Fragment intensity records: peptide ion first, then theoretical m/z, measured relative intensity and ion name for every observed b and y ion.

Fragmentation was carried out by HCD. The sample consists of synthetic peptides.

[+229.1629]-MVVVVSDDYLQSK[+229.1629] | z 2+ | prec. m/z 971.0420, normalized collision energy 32
361.211; 71% = b1
376.276; 28% = y1
460.279; 91% = b2
463.308; 46% = y2
559.348; 100% = b3
591.366; 36% = y3
658.416; 90% = b4
704.450; 19% = y4
757.484; 54% = b5
844.516; 12% = b6
867.514; 42% = y5
959.543; 20% = b7
982.541; 29% = y6
1074.570; 30% = b8
1097.568; 15% = y7
1184.600; 54% = y8
1237.634; 13% = b9
1283.668; 43% = y9
1350.718; 10% = b10
1382.736; 34% = y10
1478.776; 7% = b11
1481.805; 27% = y11
1565.808; 3% = b12
1580.873; 14% = y12

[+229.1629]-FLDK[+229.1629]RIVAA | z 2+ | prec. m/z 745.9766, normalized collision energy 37
161.092; 1% = y2
377.239; 15% = b1
443.805; 100% = y6^2+
481.807; 1% = b4^2+
490.323; 9% = b2
501.319; 4% = y7^2+
529.346; 5% = y5
557.861; 3% = y8^2+
559.858; 25% = b5^2+
605.350; 62% = b3
616.400; 9% = b6^2+
665.934; 17% = b7^2+
701.453; 15% = b8^2+
886.604; 63% = y6
1001.630; 4% = y7
1114.715; 9% = y8

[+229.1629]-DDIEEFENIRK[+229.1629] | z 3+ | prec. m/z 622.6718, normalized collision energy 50
266.692; 3% = y2^2+
323.234; 3% = y3^2+
345.197; 64% = b1
376.276; 41% = y1
380.256; 3% = y4^2+
460.224; 100% = b2
573.308; 22% = b3
702.351; 27% = b4
759.504; 1% = y4
831.393; 18% = b5
978.462; 3% = b6
1107.504; 2% = b7
1221.547; 1% = b8

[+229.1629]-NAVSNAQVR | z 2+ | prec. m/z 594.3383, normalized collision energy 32
175.119; 92% = y1
344.213; 43% = b1
402.246; 8% = y3
415.250; 49% = b2
473.283; 8% = y4
514.319; 59% = b3
587.326; 9% = y5
601.351; 22% = b4
674.358; 55% = y6
715.394; 44% = b5
773.426; 45% = y7
786.431; 61% = b6
844.464; 70% = y8
914.489; 100% = b7
1013.558; 48% = b8

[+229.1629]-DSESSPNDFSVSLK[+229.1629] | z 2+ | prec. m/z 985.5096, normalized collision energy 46
345.197; 100% = b1
376.276; 70% = y1
432.229; 48% = b2
489.360; 21% = y2
561.272; 90% = b3
576.392; 36% = y3
648.304; 61% = b4
675.460; 8% = y4
735.336; 42% = b5
762.492; 8% = y5
832.389; 1% = b6
909.561; 4% = y6
946.432; 7% = b7
1061.458; 28% = b8
1208.527; 2% = b9
1295.559; 2% = b10

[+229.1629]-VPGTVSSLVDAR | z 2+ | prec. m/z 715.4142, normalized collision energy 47
175.119; 30% = y1
246.156; 100% = y2
329.239; 26% = b1
361.183; 4% = y3
460.251; 1% = y4
483.313; 2% = b3
584.361; 5% = b4
660.367; 1% = y6
683.429; 1% = b5
747.400; 2% = y7
857.493; 1% = b7
1101.590; 3% = y11

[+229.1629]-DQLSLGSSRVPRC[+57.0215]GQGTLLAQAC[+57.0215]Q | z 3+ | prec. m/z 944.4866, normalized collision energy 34
147.076; 76% = y1
307.107; 53% = y2
345.197; 100% = b1
378.144; 11% = y3
473.256; 30% = b2
586.340; 24% = b3
587.325; 38% = b9^2+
636.859; 14% = b10^2+
673.372; 25% = b4
786.456; 13% = b5
843.477; 18% = b6
871.962; 9% = b14^2+
935.991; 21% = b15^2+
1071.568; 10% = b18^2+
1123.560; 16% = y21^2+
1128.110; 9% = b19^2+
1163.629; 17% = b20^2+
1180.102; 21% = y22^2+
1227.658; 17% = b21^2+
1244.131; 21% = y23^2+

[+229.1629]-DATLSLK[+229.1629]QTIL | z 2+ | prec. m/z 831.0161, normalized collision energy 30
245.186; 4% = y2
345.197; 33% = b1
416.234; 13% = b2
517.282; 13% = b3
594.374; 27% = b7^2+
630.366; 16% = b4
658.403; 50% = b8^2+
658.921; 12% = y10^2+
708.927; 86% = b9^2+
717.398; 29% = b5
765.469; 100% = b10^2+
944.634; 7% = y6
1031.666; 15% = y7
1144.750; 7% = y8
1245.798; 8% = y9
1316.835; 10% = y10

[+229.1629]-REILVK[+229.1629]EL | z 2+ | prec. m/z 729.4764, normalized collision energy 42
386.271; 100% = b1
515.314; 35% = b2
599.408; 41% = b6^2+
618.402; 81% = y3
628.398; 27% = b3
663.929; 52% = b7^2+
717.471; 65% = y4
741.482; 43% = b4
830.555; 44% = y5
840.550; 48% = b5
943.639; 30% = y6
1072.682; 38% = y7

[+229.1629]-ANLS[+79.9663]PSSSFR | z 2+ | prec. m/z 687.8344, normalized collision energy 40
175.119; 100% = y1
301.207; 39% = b1
322.187; 12% = y2
409.219; 11% = y3
415.250; 56% = b2
496.251; 13% = y4
528.334; 16% = b3
680.336; 55% = y6

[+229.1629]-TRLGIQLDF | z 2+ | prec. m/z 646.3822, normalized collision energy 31
166.086; 5% = y1
281.113; 5% = y2
329.216; 1% = b4^2+
385.758; 2% = b5^2+
394.197; 1% = y3
449.787; 20% = b6^2+
487.319; 1% = b2
506.329; 13% = b7^2+
563.843; 100% = b8^2+
770.509; 3% = b5
898.567; 9% = b6
961.547; 1% = y8
1011.651; 4% = b7
1126.678; 3% = b8